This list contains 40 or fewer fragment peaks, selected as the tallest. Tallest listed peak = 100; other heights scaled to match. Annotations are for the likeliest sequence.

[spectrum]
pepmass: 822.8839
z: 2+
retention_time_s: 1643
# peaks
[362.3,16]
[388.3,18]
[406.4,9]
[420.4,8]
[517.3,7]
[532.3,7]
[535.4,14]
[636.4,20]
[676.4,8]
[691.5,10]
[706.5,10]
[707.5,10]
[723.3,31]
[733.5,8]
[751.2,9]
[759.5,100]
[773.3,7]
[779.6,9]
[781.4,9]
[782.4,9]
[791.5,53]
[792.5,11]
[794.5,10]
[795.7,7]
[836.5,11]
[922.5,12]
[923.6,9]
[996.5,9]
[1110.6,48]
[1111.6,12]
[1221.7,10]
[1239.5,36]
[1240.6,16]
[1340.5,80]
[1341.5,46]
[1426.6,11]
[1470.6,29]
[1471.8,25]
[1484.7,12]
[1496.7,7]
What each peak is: y5+ (636.4); y6+ (723.3); y6++ (362.3); y7+ (836.5); y8+ (996.5); y9+ (1110.6); y10+ (1239.5); b1+ (406.4); b2+ (535.4); b5+ (922.5); b10+ (1470.6); y4-NH3+ (532.3); y10-H2O+ (1221.7); b2-H2O+ (517.3); b4-H2O+ (791.5); a4+ (781.4); b5+ 13C (923.6); y9+ 13C (1111.6); y10+ 13C (1240.6); b10+ 13C (1471.8)
Assignment: (+304.21)-TENC(+57.02)LSSC(+57.02)VDR (very high)
PTMs: an iTRAQ 8-plex tag on the N-terminus, carbamidomethylation on C4 and carbamidomethylation on C8
Elemental formula: C57[13C]7H109N20[15N]O25S2
Calculated monoisotopic mass: 1643.7550 Da
Error: -1.1 ppm
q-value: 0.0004
Order not fixed by the main ion series: S7-D10

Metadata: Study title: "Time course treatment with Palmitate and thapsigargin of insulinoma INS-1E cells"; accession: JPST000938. The sample analysed here came from Rattus rattus. Sample details: material: INS-1E insulinoma cells; strain: INS-1E. Digestion: trypsin. MS2 spectra: CID, acquired on LTQ Orbitrap Velos. Low-resolution MS/MS; allow 0.5 m/z on fragment masses.